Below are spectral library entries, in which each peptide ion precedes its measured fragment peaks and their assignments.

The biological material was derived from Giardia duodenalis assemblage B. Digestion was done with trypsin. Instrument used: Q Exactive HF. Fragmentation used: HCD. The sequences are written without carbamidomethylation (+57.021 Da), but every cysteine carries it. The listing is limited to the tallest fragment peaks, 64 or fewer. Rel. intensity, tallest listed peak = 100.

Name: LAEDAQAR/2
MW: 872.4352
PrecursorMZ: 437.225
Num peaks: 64
70.07 9
72.08 4
74.06 2
84.04 3 imm E-H2O
84.08 26
86.10 100 imm L/I
87.06 2
87.09 1
101.07 3 imm Q
101.11 2
102.06 7 imm E
110.07 4
129.10 27
130.09 5
147.11 8
157.10 2
157.12 2
157.13 34 a2
158.09 2 y1-NH3
173.09 3 int AE-CO
175.12 12 y1
183.11 3
183.15 2
185.09 1
185.13 22 b2
187.14 7
199.18 13
201.09 3 int AE
201.12 3
216.26 8
227.18 2
240.13 1
246.16 3 y2
258.15 2
286.15 1
302.31 2
302.35 2
374.21 2 y3
375.20 2
393.21 4
408.24 2
418.21 1
427.76 1
428.24 4
428.74 2
445.25 10 y4
532.27 2
560.28 12 y5
569.36 2
577.73 2
597.35 2
599.74 3
629.28 2
644.34 2
645.34 8
646.31 8
658.30 1
671.31 3 y6-H2O
672.30 1 y6-NH3
688.35 1
689.32 18 y6
726.39 3
744.43 5
760.36 10 y7
Probability correct: 95%

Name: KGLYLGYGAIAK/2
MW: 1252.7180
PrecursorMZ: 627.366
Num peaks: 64
88.04 11
91.05 5
101.07 5
101.11 6 a1
104.05 14
110.07 7
116.07 6
120.08 47
129.10 54 y1-H2O
130.09 15 y1-NH3
136.08 100 imm Y
147.11 31 y1
161.09 6
175.09 5
175.12 12
178.09 7
186.12 7 b2
189.09 6
200.14 7 y2-H2O
201.12 6 y2-NH3
216.39 5
216.42 5
217.10 6
218.15 25 y2
223.11 26
229.12 5
234.12 29
234.15 6
245.08 5
251.10 9
260.11 5
260.20 5
262.12 14
299.21 7 b3
306.16 7
331.14 7
331.24 5 y3
397.21 6
418.27 12
517.34 10
564.25 9
575.35 6
618.86 5 precursor-NH3^2+
630.42 7
679.38 19 y7
683.79 7
691.32 5
692.30 15
759.46 8
792.46 13 y8
797.36 6
805.39 11
842.37 6
852.47 6 b8
888.50 5
901.45 5
919.43 13
923.50 16 b9
955.53 10 y9
1003.53 12
1036.60 7
1066.51 6
1090.57 12
1125.63 10 y11
Probability correct: 99%

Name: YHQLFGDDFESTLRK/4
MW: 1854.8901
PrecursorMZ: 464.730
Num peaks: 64
129.10 28 y1-H2O
130.09 11 y1-NH3
136.08 63 imm Y
145.06 15 int GD-CO
147.11 19 y1
158.09 8
173.06 17 int GD
175.12 38
199.18 9
219.11 16
221.09 14
231.06 9 int DD
234.14 29
235.11 32 int DF-CO
246.18 11
249.13 21
249.16 8
251.15 8
257.64 20
263.10 9 int DF
266.12 13 int HQ
277.12 13 int FE
283.12 8 b2-H2O
284.10 9
288.08 33 int GDD
288.20 21
301.13 79 b2
302.32 22
303.21 8 y2
320.12 14 int FGD
331.18 12
358.21 11 y6-H2O^2+
359.03 8
360.03 9
361.03 37
389.14 11
389.25 16
407.15 9
407.21 14
409.22 12
429.19 100 b3
431.09 17
435.15 17 int FGDD
440.75 22 y7^2+
476.28 87
498.26 20 y8^2+
500.27 10
517.34 18 y4
542.27 38 b4
552.76 34
555.78 9 y9^2+
584.29 51 y10^2+
587.32 20
595.30 22
604.38 72 y5
605.31 28
606.33 9
631.25 9
670.37 9
733.42 56 y6
765.40 18
880.48 12 y7
995.51 9 y8
1104.50 13
Probability correct: 99%